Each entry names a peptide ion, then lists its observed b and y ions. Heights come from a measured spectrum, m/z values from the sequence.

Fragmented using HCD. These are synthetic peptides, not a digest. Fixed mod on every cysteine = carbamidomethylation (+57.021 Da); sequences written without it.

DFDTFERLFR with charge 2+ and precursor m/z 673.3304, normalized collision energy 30
175.119	18	y1
263.103	7	b2
322.187	4	y2
360.711	1	y5^2
378.130	6	b3
434.245	2	y6^2
435.271	4	y3
479.177	4	b4
484.769	81	y7^2
542.283	8	y8^2
591.373	4	y4
615.817	100	y9^2
911.389	3	b7
1024.473	4	b8
1171.542	9	b9

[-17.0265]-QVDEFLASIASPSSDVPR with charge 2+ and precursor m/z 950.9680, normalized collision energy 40
175.119	16	y1
211.108	8	b2
272.172	42	y2
326.135	37	b3
371.240	48	y3
455.177	100	b4
458.230	5	y9^2
602.246	50	b5
660.331	2	y6
715.330	13	b6
757.384	32	y7
786.367	3	b7
844.416	33	y8
915.453	47	y9
1028.537	14	y10
1115.569	31	y11
1186.606	23	y12
1299.690	8	y13
1446.759	1	y14

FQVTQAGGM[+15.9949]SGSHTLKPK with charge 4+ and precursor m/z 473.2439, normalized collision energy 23
244.166	8	y2
276.134	18	b2
367.862	3	y10^3
372.261	2	y3
375.203	11	b3
386.869	7	y11^3
405.877	18	y12^3
429.556	11	y13^3
434.256	4	y8^2
472.242	2	y14^3
476.250	9	b4
477.772	19	y9^2
505.924	2	y15^3
538.947	2	y16^3
551.290	11	y10^2
579.800	23	y11^2
586.392	1	y5
604.309	25	b5
608.311	100	y12^2
643.830	52	y13^2
675.346	3	b6
707.859	2	y14^2
789.389	1	b8

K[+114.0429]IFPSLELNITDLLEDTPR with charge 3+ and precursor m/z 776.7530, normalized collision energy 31
175.119	5	y1
272.172	14	y2
356.229	16	b2
373.219	16	y3
465.258	9	b7^2
488.246	20	y4
503.298	28	b3
521.800	12	b8^2
578.822	14	b9^2
617.289	53	y5
635.364	14	b10^2
687.382	8	b5
730.373	50	y6
743.401	7	b12^2
799.943	7	b13^2
800.466	14	b6
843.457	24	y7
929.509	48	b7
958.484	47	y8
1042.593	19	b8
1059.532	100	y9
1156.636	28	b9
1172.616	15	y10
1269.720	6	b10
1286.659	16	y11

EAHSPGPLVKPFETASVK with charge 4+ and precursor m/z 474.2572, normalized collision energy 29
147.113	17	y1
202.629	2	y4^2
246.181	7	y2
253.153	6	y5^2
290.130	5	b6^2
333.213	19	y3
338.146	14	b3
338.656	19	b7^2
395.198	2	b8^2
404.250	22	y4
425.178	19	b4
439.259	100	y12^3
439.735	25	y8^2
458.266	1	y13^3
490.617	3	y14^3
503.782	32	y9^2
505.298	31	y5
553.316	21	y10^2
565.314	2	y16^3
579.252	49	b6
588.993	1	y17^3
609.858	36	y11^2
630.840	2	b12^2
634.341	7	y6
658.385	41	y12^2
686.895	10	y13^2
695.362	2	b13^2
735.422	1	y14^2
781.409	3	y7
789.389	2	b8
878.462	53	y8
888.457	3	b9
1006.557	6	y9
1105.625	2	y10

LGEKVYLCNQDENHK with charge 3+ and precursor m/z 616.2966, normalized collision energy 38
147.113	37	y1
171.113	36	b2
284.172	44	y2
300.155	9	b3
398.215	35	y3
428.250	33	b4
527.257	24	y4
527.319	52	b5
642.284	62	y5
690.382	100	b6
770.343	11	y6
774.367	50	y12^2
803.466	42	b7
884.386	52	y7
1044.416	28	y8
1157.500	9	y9
1320.564	14	y10

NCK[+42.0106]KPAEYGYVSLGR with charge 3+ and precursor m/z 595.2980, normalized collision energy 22
175.119	3	y1
232.140	8	y2
266.166	2	y5^2
275.081	12	b2
345.224	12	y3
347.698	7	y6^2
371.189	25	b6^2
432.257	77	y4
435.711	57	b7^2
457.740	34	y8^2
517.242	59	b8^2
522.261	3	y9^2
531.325	69	y5
545.753	51	b9^2
573.281	18	b4
606.306	20	y11^2
627.285	68	b10^2
676.819	31	b11^2
694.388	39	y6
720.335	2	b12^2
741.371	6	b6
751.410	100	y7
755.407	39	y13^2
776.877	3	b13^2
835.422	6	y14^2
870.414	25	b7
914.473	52	y8
1033.477	6	b8
1043.516	17	y9
1090.499	12	b9
1253.562	2	b10

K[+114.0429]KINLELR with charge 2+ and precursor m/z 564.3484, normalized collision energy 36
175.119	20	y1
288.203	31	y2
356.229	2	b5^2
371.240	15	b2
417.246	7	y3
443.279	8	y7^2
484.324	6	b3
530.330	8	y4
598.367	2	b4
644.373	39	y5
711.451	2	b5
757.457	100	y6
840.494	4	b6
885.552	33	y7

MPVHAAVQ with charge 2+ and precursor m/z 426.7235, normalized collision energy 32
147.076	100	y1
246.145	10	y2
268.636	5	b5^2
304.155	11	b6^2
328.169	5	b3
465.228	17	b4
525.278	9	y5
536.265	23	b5
607.302	49	b6
706.370	12	b7
721.399	10	y7

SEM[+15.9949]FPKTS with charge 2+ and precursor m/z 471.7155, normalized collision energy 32
106.050	12	y1
207.098	16	y2
217.082	52	b2
335.193	17	y3
363.678	4	y6^2
364.117	30	b3
419.194	3	b7^2
432.245	100	y4
579.314	45	y5
726.349	37	y6
837.381	5	b7

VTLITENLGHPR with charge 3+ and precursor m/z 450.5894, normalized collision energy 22
175.119	1	y1
201.123	30	b2
272.172	12	y2
314.207	3	b3
347.193	2	y6^2
409.231	4	y3
411.714	5	y7^2
427.292	2	b4
462.238	49	y8^2
466.252	13	y4
518.780	51	y9^2
575.322	100	y10^2
579.336	3	y5
625.846	46	y11^2
693.379	6	y6
822.422	4	y7
923.469	12	y8
1036.553	2	y9